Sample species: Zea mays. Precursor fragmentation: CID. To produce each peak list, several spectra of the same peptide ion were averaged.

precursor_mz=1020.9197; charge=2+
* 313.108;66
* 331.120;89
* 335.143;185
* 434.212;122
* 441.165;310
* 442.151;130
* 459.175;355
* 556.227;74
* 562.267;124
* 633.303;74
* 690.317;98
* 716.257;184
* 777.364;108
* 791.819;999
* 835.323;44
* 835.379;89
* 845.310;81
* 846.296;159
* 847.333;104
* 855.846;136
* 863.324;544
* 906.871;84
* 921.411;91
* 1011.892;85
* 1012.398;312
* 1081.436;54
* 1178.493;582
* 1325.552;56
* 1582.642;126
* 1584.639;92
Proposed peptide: DNTQPC[+57.0215]FPC[+57.0215]SGSGAQVC[+57.0215]R
Posterior probability: 99%
Other contenders: n/a
Formula: C80H125N27O30S3
Matched intensity: 95%
Cleavages seen: 13 of 17
Peaks accounted for: y2 (335.143); y3 (434.212); y4 (562.267); y5 (633.303); y6 (690.317); y7 (777.364); y9 (921.411); y10 (1081.436); y11 (1178.493); y12 (1325.552); y14 (1582.642); y14²⁺ (791.819); y15²⁺ (855.846); b3 (331.120); b4 (459.175); b5 (556.227); b6 (716.257); b7 (863.324); y15-NH3²⁺ (847.333); b3-H2O (313.108); b4-H2O (441.165); b4-NH3 (442.151); b7-H2O (845.310); b7-NH3 (846.296); a7 (835.323); precursor-H2O²⁺ (1011.892); precursor-NH3²⁺ (1012.398)